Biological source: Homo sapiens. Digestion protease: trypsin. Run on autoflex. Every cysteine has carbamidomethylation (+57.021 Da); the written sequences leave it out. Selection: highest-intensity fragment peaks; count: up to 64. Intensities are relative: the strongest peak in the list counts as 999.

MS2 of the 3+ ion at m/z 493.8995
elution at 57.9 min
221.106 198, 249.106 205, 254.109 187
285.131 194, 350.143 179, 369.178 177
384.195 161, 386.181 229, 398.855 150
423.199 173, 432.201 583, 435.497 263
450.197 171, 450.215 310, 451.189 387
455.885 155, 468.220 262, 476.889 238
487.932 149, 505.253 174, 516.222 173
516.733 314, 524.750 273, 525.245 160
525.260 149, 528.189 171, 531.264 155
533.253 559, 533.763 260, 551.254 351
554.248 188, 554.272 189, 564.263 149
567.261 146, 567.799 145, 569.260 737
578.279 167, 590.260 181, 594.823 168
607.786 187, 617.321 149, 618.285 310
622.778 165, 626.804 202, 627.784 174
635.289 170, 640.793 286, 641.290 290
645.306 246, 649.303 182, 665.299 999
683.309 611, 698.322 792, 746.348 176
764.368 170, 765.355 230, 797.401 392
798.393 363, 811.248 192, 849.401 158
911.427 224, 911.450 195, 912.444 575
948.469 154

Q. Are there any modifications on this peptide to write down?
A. No, there is none to report.

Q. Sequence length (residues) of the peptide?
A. A total of 12 residues.

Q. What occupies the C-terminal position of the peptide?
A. Phenylalanine, i.e. F.

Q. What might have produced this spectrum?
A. QHTTTNVFHFTF
P(correct): 99%
Other possibilities: none in contention

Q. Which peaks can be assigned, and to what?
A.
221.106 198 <unknown>, 249.106 205 <unknown>, 254.109 187 <unknown>
285.131 194 <internal FH>, 350.143 179 <b3-NH3>, 369.178 177 <unknown>
384.195 161 <unknown>, 386.181 229 <internal HFT>, 398.855 150 <unknown>
423.199 173 <unknown>, 432.201 583 <internal FHF>, 435.497 263 <unknown>
450.197 171 <unknown>, 450.215 310 <b4-H2O>, 451.189 387 <b4-NH3>
455.885 155 <unknown>, 468.220 262 <b4>, 476.889 238 <unknown>
487.932 149 <unknown>, 505.253 174 <unknown>, 516.222 173 <unknown>
516.733 314 <unknown>, 524.750 273 <b9-H2O²⁺>, 525.245 160 <b9-NH3²⁺>
525.260 149 <unknown>, 528.189 171 <unknown>, 531.264 155 <unknown>
533.253 559 <y4-H2O>, 533.763 260 <b9²⁺>, 551.254 351 <y4>
554.248 188 <unknown>, 554.272 189 <unknown>, 564.263 149 <unknown>
567.261 146 <unknown>, 567.799 145 <unknown>, 569.260 737 <b5>
578.279 167 <unknown>, 590.260 181 <unknown>, 594.823 168 <unknown>
607.786 187 <y10²⁺>, 617.321 149 <unknown>, 618.285 310 <unknown>
622.778 165 <unknown>, 626.804 202 <unknown>, 627.784 174 <unknown>
635.289 170 <unknown>, 640.793 286 <unknown>, 641.290 290 <unknown>
645.306 246 <unknown>, 649.303 182 <b11-NH3²⁺>, 665.299 999 <b6-H2O>
683.309 611 <b6>, 698.322 792 <y5>, 746.348 176 <unknown>
764.368 170 <b7-H2O>, 765.355 230 <b7-NH3>, 797.401 392 <y6>
798.393 363 <unknown>, 811.248 192 <unknown>, 849.401 158 <unknown>
911.427 224 <b8-H2O>, 911.450 195 <y7>, 912.444 575 <unknown>
948.469 154 <unknown>

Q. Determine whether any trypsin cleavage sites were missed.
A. No, none.

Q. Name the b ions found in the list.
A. b4, b5, b6 and b9.

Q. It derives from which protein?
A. Acyl-coenzyme A thioesterase 9, mitochondrial (ACOT9, Q9Y305), residues 384 to 395.

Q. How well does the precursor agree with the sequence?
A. Error -11.9 ppm vs. calculated m/z 493.9054.